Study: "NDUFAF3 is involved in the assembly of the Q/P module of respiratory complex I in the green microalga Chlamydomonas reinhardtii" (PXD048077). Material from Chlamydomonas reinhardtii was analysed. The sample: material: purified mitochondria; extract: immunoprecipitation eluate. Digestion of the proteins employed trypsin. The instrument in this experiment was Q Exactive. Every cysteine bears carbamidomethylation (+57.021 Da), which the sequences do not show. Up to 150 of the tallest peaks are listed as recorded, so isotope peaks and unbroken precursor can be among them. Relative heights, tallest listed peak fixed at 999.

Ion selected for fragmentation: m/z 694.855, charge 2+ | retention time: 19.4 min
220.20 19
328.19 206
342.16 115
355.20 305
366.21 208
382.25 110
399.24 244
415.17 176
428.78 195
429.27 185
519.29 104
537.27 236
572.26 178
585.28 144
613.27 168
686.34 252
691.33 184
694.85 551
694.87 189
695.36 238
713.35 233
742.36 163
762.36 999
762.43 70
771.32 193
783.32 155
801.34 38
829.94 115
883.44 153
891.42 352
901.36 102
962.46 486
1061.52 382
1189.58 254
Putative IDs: {"AKQVAEAMANMPK": "very high, 99%"}
Chemical formula: C58H101N17O18S2
Theoretical neutral mass: 1387.6952 Da
Bond coverage: 6 of 12
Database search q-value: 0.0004
Taxon: Chlamydomonas reinhardtii
Precursor neutral mass: 1387.695 Da
Peak assignments: y7 762.36 | parent^2+ 694.85 | y9 962.46 | y10 1061.52 | y8 891.42 | y11 1189.58 | parent-NH3^2+ 686.34 | parent^2+ M+1 695.36 | b3 328.19 | y6 691.33 | b9-NH3 883.44